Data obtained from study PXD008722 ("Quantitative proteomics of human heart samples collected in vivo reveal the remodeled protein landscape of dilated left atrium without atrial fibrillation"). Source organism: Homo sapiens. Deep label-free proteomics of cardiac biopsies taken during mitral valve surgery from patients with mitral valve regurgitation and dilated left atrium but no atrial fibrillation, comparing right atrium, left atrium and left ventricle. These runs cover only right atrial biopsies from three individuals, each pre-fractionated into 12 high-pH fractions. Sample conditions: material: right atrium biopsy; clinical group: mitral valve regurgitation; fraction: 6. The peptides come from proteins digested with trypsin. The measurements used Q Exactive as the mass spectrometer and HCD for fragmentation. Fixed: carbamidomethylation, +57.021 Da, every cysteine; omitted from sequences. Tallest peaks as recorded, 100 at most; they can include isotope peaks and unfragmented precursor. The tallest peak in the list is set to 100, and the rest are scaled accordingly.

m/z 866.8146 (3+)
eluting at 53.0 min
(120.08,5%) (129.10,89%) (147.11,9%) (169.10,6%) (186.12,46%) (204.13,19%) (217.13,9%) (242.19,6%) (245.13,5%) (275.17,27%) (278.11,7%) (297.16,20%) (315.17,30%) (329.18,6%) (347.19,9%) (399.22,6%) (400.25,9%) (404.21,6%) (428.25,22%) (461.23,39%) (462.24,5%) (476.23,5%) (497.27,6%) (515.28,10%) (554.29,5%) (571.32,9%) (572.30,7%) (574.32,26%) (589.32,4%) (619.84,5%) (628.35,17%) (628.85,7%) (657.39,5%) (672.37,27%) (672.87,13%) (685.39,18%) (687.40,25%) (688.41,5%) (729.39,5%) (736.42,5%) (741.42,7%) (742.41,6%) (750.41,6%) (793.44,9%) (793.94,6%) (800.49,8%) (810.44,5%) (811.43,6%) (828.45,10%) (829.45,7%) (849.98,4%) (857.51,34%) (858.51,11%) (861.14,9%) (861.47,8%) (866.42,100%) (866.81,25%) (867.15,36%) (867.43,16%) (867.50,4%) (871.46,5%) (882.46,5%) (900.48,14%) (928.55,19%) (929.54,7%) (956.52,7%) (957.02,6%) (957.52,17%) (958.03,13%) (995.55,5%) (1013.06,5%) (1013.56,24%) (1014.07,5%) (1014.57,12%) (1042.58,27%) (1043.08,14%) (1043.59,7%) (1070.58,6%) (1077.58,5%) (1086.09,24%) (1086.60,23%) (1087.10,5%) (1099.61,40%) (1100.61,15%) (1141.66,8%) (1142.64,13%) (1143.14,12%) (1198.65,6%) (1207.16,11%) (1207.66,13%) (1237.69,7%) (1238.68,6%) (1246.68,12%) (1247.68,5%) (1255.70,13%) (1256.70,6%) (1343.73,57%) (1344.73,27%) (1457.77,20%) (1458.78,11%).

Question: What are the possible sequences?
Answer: GKELSGLGSALKNPFGNAGLLLGEAGK
ID confidence: very strong
Lower-ranked matches: none found

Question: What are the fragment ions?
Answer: y1-H2O (129.10); y14 (1343.73); b2 (186.12); y12 (1099.61); y5 (461.23); parent^3+ isotope (867.15); y9 (857.51); b3 (315.17); y3 (275.17); y14 isotope (1344.73); y14^2+ (672.37); y11 (1042.58); y6 (574.32); parent^3+ (866.81); y7 (687.40); y23^2+ (1086.09); b11 (1013.56); y23^2+ isotope (1086.60); b4 (428.25); b3-H2O (297.16); y15 (1457.77); y2 (204.13); y10 (928.55); b7 (685.39); y20^2+ (957.52); b13^2+ (628.35); y12 isotope (1100.61); b10 (900.48); y24^2+ (1142.64); y14^2+ isotope (672.87); y20^2+ isotope (958.03); y25^2+ isotope (1207.66); b13 (1255.70); y24^2+ isotope (1143.14); y13 (1246.68); b11 isotope (1014.57); y25^2+ (1207.16); y15 isotope (1458.78); y9 isotope (858.51); b5 (515.28); y16^2+ (793.44); y1 (147.11); parent-NH3^3+ (861.14); internal PF-CO (217.13); a4 (400.25); b12 (1141.66); parent-NH3^3+ isotope (861.47); y8 (800.49); b13-H2O (1237.69); y11 isotope (1043.59); b20^2+ (956.52); b13^2+ isotope (628.85); b6 (572.30); y10 isotope (929.54); b9 (829.45); y4 (404.21); b8 (742.41); b2-NH3 (169.10); y16^2+ isotope (793.94); internal LK (242.19); b13-H2O isotope (1238.68); b5-H2O (497.27); internal LGSA (329.18); b20^2+ isotope (957.02); y25-NH3^2+ (1198.65); b15^2+ (750.41); b9-H2O (811.43); b13 isotope (1256.70); y5 isotope (462.24); y23-NH3^2+ (1077.58); y13 isotope (1247.68); b13-NH3^2+ (619.84); imm F (120.08); b6-H2O (554.29); a7 (657.39); internal PF (245.13); b11-H2O (995.55); b10-H2O (882.46); b18^2+ (871.46); y15^2+ (729.39); b21^2+ (1013.06); y7 isotope (688.41); y23^2+ 2nd isotope (1087.10); y17^2+ (849.98)

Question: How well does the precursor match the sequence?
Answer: Expected m/z 866.8132; deviation +1.6 ppm.

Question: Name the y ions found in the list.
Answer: y1, y2, y3, y4, y5, y6, y7, y8, y9, y10, y11, y12, y13, y14, y15, y16, y17, y20, y23, y24 and y25.